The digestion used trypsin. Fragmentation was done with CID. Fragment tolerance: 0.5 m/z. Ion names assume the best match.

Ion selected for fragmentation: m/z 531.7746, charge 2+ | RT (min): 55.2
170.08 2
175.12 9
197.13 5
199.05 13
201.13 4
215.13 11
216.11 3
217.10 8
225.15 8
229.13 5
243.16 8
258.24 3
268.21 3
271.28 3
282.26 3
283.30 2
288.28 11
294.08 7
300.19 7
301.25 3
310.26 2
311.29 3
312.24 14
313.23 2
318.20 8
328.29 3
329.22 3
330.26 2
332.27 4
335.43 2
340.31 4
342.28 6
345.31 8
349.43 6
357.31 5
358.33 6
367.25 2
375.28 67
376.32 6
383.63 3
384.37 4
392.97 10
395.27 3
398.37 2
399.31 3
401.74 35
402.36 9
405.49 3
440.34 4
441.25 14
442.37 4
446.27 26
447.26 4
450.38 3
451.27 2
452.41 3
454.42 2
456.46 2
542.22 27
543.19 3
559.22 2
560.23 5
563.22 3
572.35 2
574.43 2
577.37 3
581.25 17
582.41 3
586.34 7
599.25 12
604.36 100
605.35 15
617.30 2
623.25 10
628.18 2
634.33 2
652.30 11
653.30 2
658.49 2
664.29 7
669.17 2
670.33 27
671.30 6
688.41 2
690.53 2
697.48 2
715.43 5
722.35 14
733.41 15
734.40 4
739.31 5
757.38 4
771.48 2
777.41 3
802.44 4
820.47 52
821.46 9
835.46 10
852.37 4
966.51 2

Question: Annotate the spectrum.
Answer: y1 (175.12); a2 (215.13); b2-H2O (225.15); b2 (243.16); y2 (288.28); b3-H2O (312.24); y3 (375.28); y3+i (376.32); y8-H2O(2+) (401.74); b4-H2O (441.25); b4-H2O+i (442.37); y4 (446.27); y4+i (447.26); b5-H2O (542.22); b5-H2O+i (543.19); b5 (560.23); y6-H2O (586.34); b6-H2O (599.25); y6 (604.36); y6+i (605.35); b6 (617.30); b7-H2O (670.33); b7-H2O+i (671.30); b7 (688.41); y7-H2O (715.43); y7 (733.41); y7+i (734.40); b8-H2O (757.38); y8-H2O (802.44); y8 (820.47); y8+i (821.46)

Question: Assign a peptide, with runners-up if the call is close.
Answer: ELSETGASLR, very high, 99%

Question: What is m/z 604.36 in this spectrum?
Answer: You are looking at y6 at m/z 604.36, which corresponds to the last 6 residues (TGASLR), charge 1+.

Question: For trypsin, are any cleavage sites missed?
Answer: Missed cleavages: none.